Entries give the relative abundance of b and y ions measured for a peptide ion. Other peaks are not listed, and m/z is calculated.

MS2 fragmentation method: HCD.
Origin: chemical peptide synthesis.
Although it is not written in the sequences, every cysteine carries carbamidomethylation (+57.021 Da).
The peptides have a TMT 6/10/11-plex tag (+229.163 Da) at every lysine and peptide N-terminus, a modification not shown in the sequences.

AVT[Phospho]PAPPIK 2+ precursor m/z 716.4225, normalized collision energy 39
BEGIN PEAKS
{"mz": 851.56, "int": 16} y6
{"mz": 754.50, "int": 7} y5
{"mz": 749.38, "int": 3} b5
{"mz": 683.47, "int": 100} y4
{"mz": 586.41, "int": 22} y3
{"mz": 489.36, "int": 4} y2
{"mz": 400.28, "int": 25} b2
{"mz": 376.28, "int": 28} y1
{"mz": 342.24, "int": 10} y4++
{"mz": 301.21, "int": 39} b1
END PEAKS

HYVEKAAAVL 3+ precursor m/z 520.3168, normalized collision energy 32
BEGIN PEAKS
{"mz": 930.58, "int": 1} y7
{"mz": 758.40, "int": 1} b4
{"mz": 714.42, "int": 16} b9++
{"mz": 664.89, "int": 100} b8++
{"mz": 629.36, "int": 46} b3
{"mz": 593.85, "int": 13} b6++
{"mz": 558.33, "int": 11} b5++
{"mz": 530.29, "int": 8} b2
{"mz": 379.71, "int": 6} b4++
{"mz": 367.23, "int": 9} b1
{"mz": 315.18, "int": 7} b3++
{"mz": 265.65, "int": 3} b2++
{"mz": 231.17, "int": 9} y2
{"mz": 132.10, "int": 8} y1
END PEAKS

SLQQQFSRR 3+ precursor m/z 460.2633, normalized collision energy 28
BEGIN PEAKS
{"mz": 814.46, "int": 7} b5
{"mz": 693.38, "int": 9} y5
{"mz": 686.40, "int": 29} b4
{"mz": 602.84, "int": 44} b8++
{"mz": 565.32, "int": 20} y4
{"mz": 558.34, "int": 85} b3
{"mz": 430.29, "int": 100} b2
{"mz": 418.25, "int": 17} y3
{"mz": 411.22, "int": 11} y6++
{"mz": 347.19, "int": 6} y5++
{"mz": 317.20, "int": 31} b1
{"mz": 283.16, "int": 7} y4++
{"mz": 175.12, "int": 65} y1
{"mz": 166.11, "int": 4} y2++
END PEAKS

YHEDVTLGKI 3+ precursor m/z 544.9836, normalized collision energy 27
BEGIN PEAKS
{"mz": 873.43, "int": 7} b5
{"mz": 859.58, "int": 3} y6
{"mz": 774.36, "int": 8} b4
{"mz": 760.51, "int": 25} y5
{"mz": 659.47, "int": 35} y4
{"mz": 659.34, "int": 3} b3
{"mz": 572.80, "int": 8} b8++
{"mz": 546.38, "int": 100} y3
{"mz": 544.28, "int": 13} b7++
{"mz": 530.29, "int": 12} b2
{"mz": 489.36, "int": 13} y2
{"mz": 487.74, "int": 65} b6++
{"mz": 437.22, "int": 53} b5++
{"mz": 387.68, "int": 68} b4++
{"mz": 380.76, "int": 5} y5++
{"mz": 330.24, "int": 6} y4++
{"mz": 330.17, "int": 6} b3++
{"mz": 265.65, "int": 1} b2++
END PEAKS

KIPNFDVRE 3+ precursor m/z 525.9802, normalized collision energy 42
BEGIN PEAKS
{"mz": 989.51, "int": 4} y8
{"mz": 876.42, "int": 20} y7
{"mz": 779.37, "int": 5} y6
{"mz": 700.51, "int": 4} b2
{"mz": 665.33, "int": 2} y5
{"mz": 636.89, "int": 4} b7++
{"mz": 587.36, "int": 72} b6++
{"mz": 529.84, "int": 7} b5++
{"mz": 518.26, "int": 3} y4
{"mz": 456.31, "int": 26} b4++
{"mz": 403.23, "int": 100} y3
{"mz": 350.76, "int": 22} b2++
{"mz": 304.16, "int": 6} y2
{"mz": 294.22, "int": 39} b1++
{"mz": 148.06, "int": 2} y1
END PEAKS

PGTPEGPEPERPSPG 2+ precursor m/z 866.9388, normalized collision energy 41
BEGIN PEAKS
{"mz": 1406.65, "int": 6} y14
{"mz": 1248.59, "int": 48} y12
{"mz": 1220.60, "int": 10} b10
{"mz": 1022.49, "int": 69} y10
{"mz": 994.50, "int": 39} b8
{"mz": 965.47, "int": 19} y9
{"mz": 768.41, "int": 35} b6
{"mz": 739.37, "int": 88} y7
{"mz": 711.39, "int": 45} b5
{"mz": 688.85, "int": 10} b11++
{"mz": 513.28, "int": 49} y5
{"mz": 485.29, "int": 92} b3
{"mz": 384.24, "int": 78} b2
{"mz": 357.18, "int": 20} y4
{"mz": 260.12, "int": 14} y3
{"mz": 173.09, "int": 100} y2
END PEAKS

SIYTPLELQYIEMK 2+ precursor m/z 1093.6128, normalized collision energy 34
BEGIN PEAKS
{"mz": 1810.95, "int": 2} b13
{"mz": 1756.94, "int": 8} y12
{"mz": 1679.91, "int": 4} b12
{"mz": 1593.88, "int": 12} y11
{"mz": 1550.87, "int": 5} b11
{"mz": 1492.83, "int": 56} y10
{"mz": 1437.78, "int": 10} b10
{"mz": 1395.78, "int": 5} y9
{"mz": 1282.69, "int": 11} y8
{"mz": 1274.72, "int": 13} b9
{"mz": 1153.65, "int": 22} y7
{"mz": 1146.66, "int": 14} b8
{"mz": 1040.56, "int": 19} y6
{"mz": 1033.58, "int": 29} b7
{"mz": 912.51, "int": 28} y5
{"mz": 904.53, "int": 13} b6
{"mz": 797.44, "int": 2} y11++
{"mz": 749.44, "int": 23} y4
{"mz": 746.92, "int": 5} y10++
{"mz": 694.40, "int": 100} b4
{"mz": 636.36, "int": 42} y3
{"mz": 593.35, "int": 75} b3
{"mz": 507.32, "int": 45} y2
{"mz": 430.29, "int": 59} b2
{"mz": 376.28, "int": 35} y1
{"mz": 317.20, "int": 43} b1
END PEAKS

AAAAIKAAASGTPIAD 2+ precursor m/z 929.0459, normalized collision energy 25
BEGIN PEAKS
{"mz": 1556.88, "int": 1} y15
{"mz": 1442.87, "int": 13} b12
{"mz": 1414.81, "int": 2} y13
{"mz": 1343.77, "int": 1} y12
{"mz": 1341.83, "int": 1} b11
{"mz": 1284.80, "int": 2} b10
{"mz": 1230.69, "int": 2} y11
{"mz": 1197.77, "int": 5} b9
{"mz": 1126.73, "int": 4} b8
{"mz": 1055.70, "int": 2} b7
{"mz": 984.66, "int": 4} b6
{"mz": 873.43, "int": 2} y10
{"mz": 862.53, "int": 63} b15++
{"mz": 827.01, "int": 66} b14++
{"mz": 802.39, "int": 2} y9
{"mz": 770.47, "int": 2} b13++
{"mz": 731.36, "int": 4} y8
{"mz": 721.94, "int": 100} b12++
{"mz": 671.42, "int": 6} b11++
{"mz": 660.32, "int": 5} y7
{"mz": 642.91, "int": 11} b10++
{"mz": 627.40, "int": 5} b5
{"mz": 599.39, "int": 12} b9++
{"mz": 573.29, "int": 2} y6
{"mz": 563.87, "int": 6} b8++
{"mz": 516.27, "int": 3} y5
{"mz": 514.32, "int": 5} b4
{"mz": 443.28, "int": 4} b3
{"mz": 415.22, "int": 45} y4
{"mz": 372.24, "int": 4} b2
{"mz": 301.21, "int": 5} b1
END PEAKS

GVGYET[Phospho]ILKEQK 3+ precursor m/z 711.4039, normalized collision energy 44
BEGIN PEAKS
{"mz": 1103.72, "int": 12} y5
{"mz": 990.63, "int": 12} y4
{"mz": 735.39, "int": 38} b5
{"mz": 633.38, "int": 52} y3
{"mz": 608.91, "int": 20} y6++
{"mz": 606.34, "int": 50} b4
{"mz": 552.36, "int": 14} y5++
{"mz": 504.33, "int": 52} y2
{"mz": 495.82, "int": 23} y4++
{"mz": 443.28, "int": 58} b3
{"mz": 386.26, "int": 52} b2
{"mz": 376.28, "int": 88} y1
{"mz": 287.19, "int": 100} b1
END PEAKS

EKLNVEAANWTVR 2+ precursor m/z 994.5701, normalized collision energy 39
BEGIN PEAKS
{"mz": 1814.02, "int": 6} b12
{"mz": 1427.83, "int": 17} b9
{"mz": 1313.78, "int": 11} b8
{"mz": 1242.75, "int": 10} b7
{"mz": 1171.71, "int": 25} b6
{"mz": 1159.59, "int": 21} y10
{"mz": 1045.54, "int": 15} y9
{"mz": 1042.67, "int": 12} b5
{"mz": 946.47, "int": 15} y8
{"mz": 943.60, "int": 39} b4
{"mz": 829.55, "int": 20} b3
{"mz": 817.43, "int": 61} y7
{"mz": 815.47, "int": 29} y12++
{"mz": 807.46, "int": 14} b10++
{"mz": 746.39, "int": 16} y6
{"mz": 716.47, "int": 47} b2
{"mz": 714.42, "int": 100} b9++
{"mz": 675.36, "int": 10} y5
{"mz": 657.40, "int": 63} b8++
{"mz": 621.88, "int": 62} b7++
{"mz": 586.36, "int": 72} b6++
{"mz": 561.31, "int": 17} y4
{"mz": 375.24, "int": 16} y3
{"mz": 359.21, "int": 37} b1
{"mz": 274.19, "int": 17} y2
{"mz": 175.12, "int": 97} y1
END PEAKS

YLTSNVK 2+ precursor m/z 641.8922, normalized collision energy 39
BEGIN PEAKS
{"mz": 907.51, "int": 11} b6
{"mz": 890.55, "int": 24} y6
{"mz": 808.44, "int": 31} b5
{"mz": 777.47, "int": 32} y5
{"mz": 694.40, "int": 13} b4
{"mz": 676.42, "int": 31} y4
{"mz": 607.37, "int": 24} b3
{"mz": 589.39, "int": 18} y3
{"mz": 506.32, "int": 45} b2
{"mz": 475.34, "int": 23} y2
{"mz": 393.23, "int": 100} b1
{"mz": 376.28, "int": 66} y1
END PEAKS

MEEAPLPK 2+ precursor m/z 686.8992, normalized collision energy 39
BEGIN PEAKS
{"mz": 1012.59, "int": 4} y7
{"mz": 900.47, "int": 17} b6
{"mz": 883.55, "int": 4} y6
{"mz": 787.39, "int": 11} b5
{"mz": 754.50, "int": 10} y5
{"mz": 690.33, "int": 40} b4
{"mz": 683.47, "int": 29} y4
{"mz": 619.30, "int": 36} b3
{"mz": 586.41, "int": 5} y3
{"mz": 490.25, "int": 18} b2
{"mz": 473.33, "int": 100} y2
{"mz": 376.28, "int": 16} y1
{"mz": 361.21, "int": 16} b1
END PEAKS